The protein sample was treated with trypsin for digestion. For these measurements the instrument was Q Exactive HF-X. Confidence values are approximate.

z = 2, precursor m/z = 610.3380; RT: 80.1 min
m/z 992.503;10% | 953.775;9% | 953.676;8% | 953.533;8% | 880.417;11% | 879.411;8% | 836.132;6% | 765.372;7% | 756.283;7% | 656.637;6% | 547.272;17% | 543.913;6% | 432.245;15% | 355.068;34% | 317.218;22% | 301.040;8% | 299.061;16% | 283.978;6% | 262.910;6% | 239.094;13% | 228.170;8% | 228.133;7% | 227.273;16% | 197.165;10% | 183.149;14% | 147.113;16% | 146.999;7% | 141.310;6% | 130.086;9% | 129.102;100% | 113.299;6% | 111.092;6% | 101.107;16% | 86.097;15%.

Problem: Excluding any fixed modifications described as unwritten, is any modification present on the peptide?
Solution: No, nothing to report.

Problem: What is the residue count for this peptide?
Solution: Length: 11 residues.

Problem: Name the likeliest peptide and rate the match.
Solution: KVINAFDDGLK, probability 0.99

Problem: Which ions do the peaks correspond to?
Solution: y1-H2O = 129.102, y3 = 317.218, y5 = 547.272, y1 = 147.113, a1 = 101.107, immonium L/I = 86.097, y4 = 432.245, y9 = 992.503, y1-NH3 = 130.086, y8 = 879.411, b2 = 228.170, y7 = 765.372

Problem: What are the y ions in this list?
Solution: y1, y3, y4, y5, y7, y8 and y9.

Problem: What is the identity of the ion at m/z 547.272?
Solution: m/z 547.272, ion y5, the last 5 residues (DDGLK), charge 1+.